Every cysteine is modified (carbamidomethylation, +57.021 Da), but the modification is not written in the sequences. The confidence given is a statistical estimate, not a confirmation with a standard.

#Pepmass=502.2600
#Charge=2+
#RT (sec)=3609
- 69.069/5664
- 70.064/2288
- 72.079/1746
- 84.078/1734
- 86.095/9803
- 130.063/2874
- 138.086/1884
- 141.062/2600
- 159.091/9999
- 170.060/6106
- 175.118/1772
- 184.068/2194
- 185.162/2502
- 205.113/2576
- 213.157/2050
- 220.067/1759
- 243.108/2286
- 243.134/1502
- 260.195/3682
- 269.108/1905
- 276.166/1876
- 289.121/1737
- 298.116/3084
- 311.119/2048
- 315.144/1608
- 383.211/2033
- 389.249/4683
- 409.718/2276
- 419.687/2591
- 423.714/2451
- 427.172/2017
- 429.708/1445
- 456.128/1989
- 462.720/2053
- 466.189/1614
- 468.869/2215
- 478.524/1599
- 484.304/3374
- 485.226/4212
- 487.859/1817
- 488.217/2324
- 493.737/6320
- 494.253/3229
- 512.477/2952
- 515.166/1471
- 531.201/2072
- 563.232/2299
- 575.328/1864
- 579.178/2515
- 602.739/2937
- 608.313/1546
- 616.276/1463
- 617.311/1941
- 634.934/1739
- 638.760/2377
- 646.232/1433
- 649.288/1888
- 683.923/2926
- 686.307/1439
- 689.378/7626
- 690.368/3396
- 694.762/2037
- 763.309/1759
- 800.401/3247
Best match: WQNWLTR
ID confidence: near certain, 99%
Not ruled out: none close
Mods: none
Formula: C47H66N14O11
Monoisotopic mass: 1002.5035 Da
Intensity explained: 21%
Backbone bonds with an ion: 5 of 6
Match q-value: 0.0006
Organism: Haloferax mediterranei
Residues whose order the peaks leave open: W1-Q2
Annotation:
175.118	y1+
276.166	y2+
389.249	y3+
575.328	y4+
315.144	b2+
800.401	y6-NH3+
298.116	b2-NH3+
86.095	immonium L/I
159.091	immonium W

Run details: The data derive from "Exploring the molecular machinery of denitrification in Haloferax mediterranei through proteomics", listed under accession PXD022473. The sample under study is from Haloferax mediterranei ATCC 33500. Recorded for this sample: strain: R-4 (ATCC 33500); material: membrane fraction (detergent micelles); genotype: wild type; treatment: anaerobic with 50 mM nitrate (denitrifying); time: 6 days anaerobic incubation; medium: 20% salt water with 0.5% yeast extract; extract: Triton X-100 solubilised membrane proteins; method: reversed-phase peptide LC, positive ESI QTOF, Auto MS/MS. Peptides were generated by digestion with trypsin. Tandem mass spectra were obtained by CID.